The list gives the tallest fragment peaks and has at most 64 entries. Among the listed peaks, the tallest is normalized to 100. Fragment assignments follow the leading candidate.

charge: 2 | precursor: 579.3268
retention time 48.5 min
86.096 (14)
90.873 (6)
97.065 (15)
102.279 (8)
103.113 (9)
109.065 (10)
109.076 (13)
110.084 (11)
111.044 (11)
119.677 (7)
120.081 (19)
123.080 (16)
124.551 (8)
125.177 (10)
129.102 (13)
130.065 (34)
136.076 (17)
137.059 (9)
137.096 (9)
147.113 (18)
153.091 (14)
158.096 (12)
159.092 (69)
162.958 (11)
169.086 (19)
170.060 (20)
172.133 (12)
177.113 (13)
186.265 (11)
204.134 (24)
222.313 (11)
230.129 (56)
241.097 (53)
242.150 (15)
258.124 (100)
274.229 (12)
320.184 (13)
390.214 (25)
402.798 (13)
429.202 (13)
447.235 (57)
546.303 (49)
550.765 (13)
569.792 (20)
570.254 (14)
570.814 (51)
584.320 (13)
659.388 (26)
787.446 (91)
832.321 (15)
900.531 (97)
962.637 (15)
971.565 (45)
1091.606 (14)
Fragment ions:
m/z 86.10: imm L/I
m/z 129.10: y1-H2O+
m/z 147.11: y1+
m/z 159.09: imm W
m/z 204.13: y2+
m/z 230.13: a2+
m/z 242.15: AIG internal
m/z 258.12: b2+
m/z 390.21: y3+
m/z 447.24: y4+
m/z 546.30: y5+
m/z 570.81: parent-NH3++
m/z 659.39: y6+
m/z 787.45: y8+
m/z 900.53: y9+
m/z 971.57: y10+
Ranked matches:
1. WAIGAIVGWGK (prob. 99%)
Calculated mass: 1156.6393 Da
Intensity explained: 58%
Measured neutral mass: 1156.639 Da
Termini: one end was not made by the enzyme

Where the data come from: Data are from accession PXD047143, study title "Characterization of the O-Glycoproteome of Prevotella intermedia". The biological material was derived from Prevotella intermedia ATCC 25611 = DSM 20706. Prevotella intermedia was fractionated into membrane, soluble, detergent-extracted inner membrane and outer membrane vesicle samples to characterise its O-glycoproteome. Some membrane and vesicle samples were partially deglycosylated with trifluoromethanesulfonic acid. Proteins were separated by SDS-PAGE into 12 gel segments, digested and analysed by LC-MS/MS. Sample details: strain: ATCC 25611. The protease used was trypsin. The mass spectrometer was Orbitrap Fusion Lumos.